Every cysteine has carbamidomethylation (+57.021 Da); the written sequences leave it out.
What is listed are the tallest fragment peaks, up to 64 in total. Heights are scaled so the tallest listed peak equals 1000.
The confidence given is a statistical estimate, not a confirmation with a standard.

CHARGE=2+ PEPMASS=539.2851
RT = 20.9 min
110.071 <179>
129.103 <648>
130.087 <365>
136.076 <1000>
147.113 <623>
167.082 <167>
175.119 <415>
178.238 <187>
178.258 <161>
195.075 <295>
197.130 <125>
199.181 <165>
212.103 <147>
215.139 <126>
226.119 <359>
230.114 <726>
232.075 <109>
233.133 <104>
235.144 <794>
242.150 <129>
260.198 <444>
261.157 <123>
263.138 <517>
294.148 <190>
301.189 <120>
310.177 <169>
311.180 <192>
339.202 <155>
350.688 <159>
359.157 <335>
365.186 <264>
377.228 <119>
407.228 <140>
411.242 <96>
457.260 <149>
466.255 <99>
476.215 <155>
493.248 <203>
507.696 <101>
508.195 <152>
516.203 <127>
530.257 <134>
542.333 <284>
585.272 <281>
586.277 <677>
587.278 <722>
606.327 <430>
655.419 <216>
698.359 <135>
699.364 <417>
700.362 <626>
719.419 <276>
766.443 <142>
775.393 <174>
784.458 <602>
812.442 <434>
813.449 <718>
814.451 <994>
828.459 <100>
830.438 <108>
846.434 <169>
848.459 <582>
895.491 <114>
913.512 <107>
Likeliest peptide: TQEILQAM(+15.99)K
Estimated confidence: 99%
Modifications: oxidation on M8
Elemental formula: C45H80N12O16S
Monoisotopic mass: 1076.5536 Da
Mass error: +1.9 ppm
Intensity explained: 33%
Bonds covered: 7 of 8
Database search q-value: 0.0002
Observed mass: 1076.556 Da
Peak identities:
ion	m/z
y1	147.113
y2	294.148
y3	365.186
y4	493.248
y5	606.327
y6	719.419
y7	848.459
b2	230.114
b3	359.157
y1-H2O	129.103
y1-NH3	130.087
y3-CH4SO	301.189
y4-NH3	476.215
y5-CH4SO	542.333
y6-CH4SO	655.419
y7-CH4SO	784.458
y7-H2O	830.438
b2-H2O	212.103

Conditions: Sample: Moorella thermoacetica ATCC 39073. Experimental condition: strain: ATCC 39073. The peptides come from proteins digested with trypsin. These are HCD spectra acquired on Orbitrap Fusion Lumos.